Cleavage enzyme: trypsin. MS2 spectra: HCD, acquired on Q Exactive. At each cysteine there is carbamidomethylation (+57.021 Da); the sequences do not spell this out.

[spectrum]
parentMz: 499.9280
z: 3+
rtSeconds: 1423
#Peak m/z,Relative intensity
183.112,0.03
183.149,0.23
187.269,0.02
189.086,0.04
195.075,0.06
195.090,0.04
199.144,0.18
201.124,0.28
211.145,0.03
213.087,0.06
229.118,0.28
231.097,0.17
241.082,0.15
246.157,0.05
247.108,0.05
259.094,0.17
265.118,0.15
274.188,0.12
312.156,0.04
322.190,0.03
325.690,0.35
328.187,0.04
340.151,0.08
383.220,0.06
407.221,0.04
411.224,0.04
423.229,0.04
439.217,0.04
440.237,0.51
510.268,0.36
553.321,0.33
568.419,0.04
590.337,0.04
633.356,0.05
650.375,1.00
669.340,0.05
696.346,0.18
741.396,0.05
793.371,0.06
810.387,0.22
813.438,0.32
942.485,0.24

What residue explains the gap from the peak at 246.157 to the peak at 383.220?
Gap 137.063: histidine (H), residue mass 137.059.

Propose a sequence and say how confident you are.
EEVVVEYPIGHAR (confident, 99%)

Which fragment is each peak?
* 183.149 = int PI-CO
* 199.144 = int VV
* 201.124 = int EV-CO
* 211.145 = int PI
* 229.118 = int EV
* 231.097 = a2
* 241.082 = b2-H2O
* 246.157 = y2
* 259.094 = b2
* 325.690 = y6^2+
* 328.187 = int EVV
* 340.151 = b3-H2O
* 383.220 = y3
* 407.221 = y7^2+
* 439.217 = b4-H2O
* 440.237 = y4
* 553.321 = y5
* 633.356 = y6-NH3
* 650.375 = y6
* 813.438 = y7
* 942.485 = y8

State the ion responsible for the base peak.
Ion: y6. m/z: 650.375. Corresponds to the last 6 residues (PIGHAR), charge 1+.

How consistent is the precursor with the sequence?
Theoretical m/z 499.9281; mass error -0.1 ppm.

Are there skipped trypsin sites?
No site was missed.